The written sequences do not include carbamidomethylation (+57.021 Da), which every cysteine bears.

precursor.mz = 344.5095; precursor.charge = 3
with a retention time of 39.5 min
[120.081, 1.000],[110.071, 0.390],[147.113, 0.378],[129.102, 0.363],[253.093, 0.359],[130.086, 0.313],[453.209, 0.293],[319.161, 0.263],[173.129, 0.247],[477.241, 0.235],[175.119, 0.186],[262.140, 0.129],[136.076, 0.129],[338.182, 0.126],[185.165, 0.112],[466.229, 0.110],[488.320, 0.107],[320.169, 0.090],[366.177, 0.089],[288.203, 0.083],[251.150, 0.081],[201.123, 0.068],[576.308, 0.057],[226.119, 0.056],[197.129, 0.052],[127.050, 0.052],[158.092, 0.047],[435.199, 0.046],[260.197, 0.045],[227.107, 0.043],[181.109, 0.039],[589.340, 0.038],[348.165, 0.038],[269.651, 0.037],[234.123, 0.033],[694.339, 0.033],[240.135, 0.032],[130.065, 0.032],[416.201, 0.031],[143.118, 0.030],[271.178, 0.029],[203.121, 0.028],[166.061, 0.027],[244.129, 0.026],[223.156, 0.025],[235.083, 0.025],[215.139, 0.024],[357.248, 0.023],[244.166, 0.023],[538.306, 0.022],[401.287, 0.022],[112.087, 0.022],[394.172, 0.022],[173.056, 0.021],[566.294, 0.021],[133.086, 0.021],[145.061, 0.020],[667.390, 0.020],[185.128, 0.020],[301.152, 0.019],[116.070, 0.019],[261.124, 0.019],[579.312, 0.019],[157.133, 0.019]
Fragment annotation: y(1) +K = 147.113, y(2) +D = 262.140, y(3) +G = 319.161, y(4) +F = 466.229, y(5) +I = 579.312, y(6) +D = 694.339, y(7)^2+ +H = 416.201, b(2) +SL = 201.123, b(3) +H = 338.182, b(4) +D = 453.209, b(4)^2+ = 227.107, b(5) +I = 566.294, y(1)-18 = 129.102, y(1)-17 = 130.086, y(2)-18 = 244.129, y(3)-18 = 301.152, b(3)-18 = 320.169, b(4)-18 = 435.199, a(2) = 173.129, int. GD-28 = 145.061, int. GD = 173.056, int. LH-28 = 223.156, int. LH = 251.150, int. HD = 253.093, int. LHD = 366.177, immonium H = 110.071, immonium F = 120.081
Interpretation: SLHDIFGDK
Confidence: 0.99
Modifications: none | Precursor mass error: -1.6 ppm | Share of listed intensity explained: 72% | Bond coverage: 7 of 8 | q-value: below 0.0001 | Protein match: Albumin (ALB, P49065) | Taxon: Oryctolagus cuniculus | Precursor neutral mass: 1030.507 Da | Order not shown by the fragments: S1-L2

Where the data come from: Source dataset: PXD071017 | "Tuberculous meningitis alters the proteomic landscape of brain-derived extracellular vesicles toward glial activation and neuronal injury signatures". Organism: Oryctolagus cuniculus. Experimental condition: material: brain-derived extracellular vesicles. Proteolysis was carried out with trypsin. Measurements were performed with Orbitrap Exploris 240 as the instrument.